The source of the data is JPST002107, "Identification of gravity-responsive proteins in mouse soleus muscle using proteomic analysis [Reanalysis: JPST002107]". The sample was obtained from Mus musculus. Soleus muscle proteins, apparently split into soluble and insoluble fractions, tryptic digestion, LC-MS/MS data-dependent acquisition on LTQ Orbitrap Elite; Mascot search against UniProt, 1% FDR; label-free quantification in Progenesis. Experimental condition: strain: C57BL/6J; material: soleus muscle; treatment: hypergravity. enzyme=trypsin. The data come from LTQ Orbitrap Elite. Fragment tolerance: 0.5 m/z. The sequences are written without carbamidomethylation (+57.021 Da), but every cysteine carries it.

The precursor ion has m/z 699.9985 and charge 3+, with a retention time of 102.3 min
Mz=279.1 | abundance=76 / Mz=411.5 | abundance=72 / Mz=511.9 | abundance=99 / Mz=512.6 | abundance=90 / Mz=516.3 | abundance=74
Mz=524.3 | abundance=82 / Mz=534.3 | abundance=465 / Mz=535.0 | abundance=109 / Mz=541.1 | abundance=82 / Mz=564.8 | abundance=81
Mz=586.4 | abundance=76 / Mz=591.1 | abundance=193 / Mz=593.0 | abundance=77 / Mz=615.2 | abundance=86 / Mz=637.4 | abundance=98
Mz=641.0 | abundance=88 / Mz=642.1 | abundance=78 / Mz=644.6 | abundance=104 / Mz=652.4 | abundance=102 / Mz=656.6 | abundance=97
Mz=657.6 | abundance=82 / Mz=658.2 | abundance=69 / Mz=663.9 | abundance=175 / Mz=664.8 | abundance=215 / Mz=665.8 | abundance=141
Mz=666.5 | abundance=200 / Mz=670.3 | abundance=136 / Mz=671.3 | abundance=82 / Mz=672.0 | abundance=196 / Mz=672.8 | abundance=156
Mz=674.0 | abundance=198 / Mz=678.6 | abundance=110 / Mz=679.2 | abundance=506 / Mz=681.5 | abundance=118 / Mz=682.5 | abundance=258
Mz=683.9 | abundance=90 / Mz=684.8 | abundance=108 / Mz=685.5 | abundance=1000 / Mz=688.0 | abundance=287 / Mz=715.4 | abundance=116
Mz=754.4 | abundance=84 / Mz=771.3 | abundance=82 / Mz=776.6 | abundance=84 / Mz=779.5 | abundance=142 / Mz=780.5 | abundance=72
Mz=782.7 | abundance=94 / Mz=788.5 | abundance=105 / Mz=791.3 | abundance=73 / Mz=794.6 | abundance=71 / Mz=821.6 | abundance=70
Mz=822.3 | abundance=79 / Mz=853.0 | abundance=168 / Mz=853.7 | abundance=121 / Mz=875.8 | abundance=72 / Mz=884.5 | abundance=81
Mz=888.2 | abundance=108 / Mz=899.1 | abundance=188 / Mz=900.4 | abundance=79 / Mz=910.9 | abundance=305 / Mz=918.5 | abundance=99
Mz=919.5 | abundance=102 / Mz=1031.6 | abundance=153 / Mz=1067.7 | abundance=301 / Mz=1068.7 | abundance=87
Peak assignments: {"1067.7": "y9", "534.3": "y9²⁺", "591.1": "y10²⁺", "664.8": "y11²⁺", "715.4": "y12²⁺", "779.5": "y13²⁺", "853.0": "y14²⁺", "910.9": "y15²⁺", "279.1": "b2", "541.1": "b4", "670.3": "b5", "771.3": "b6", "918.5": "b7", "1031.6": "b8", "516.3": "b8²⁺", "564.8": "b9²⁺", "919.5": "b15²⁺", "821.6": "y7-H2O", "652.4": "b5-H2O", "900.4": "b7-H2O", "1068.7": "y9 iso1"}
Rank 1: MM(+15.99)DFETFLPMLQHISKN
Conf.: 60%
Alternative assignments: M(+15.99)MDFETFLPMLQHISKN (40%)
The doubt is over which residue is modified.
Species: Mus musculus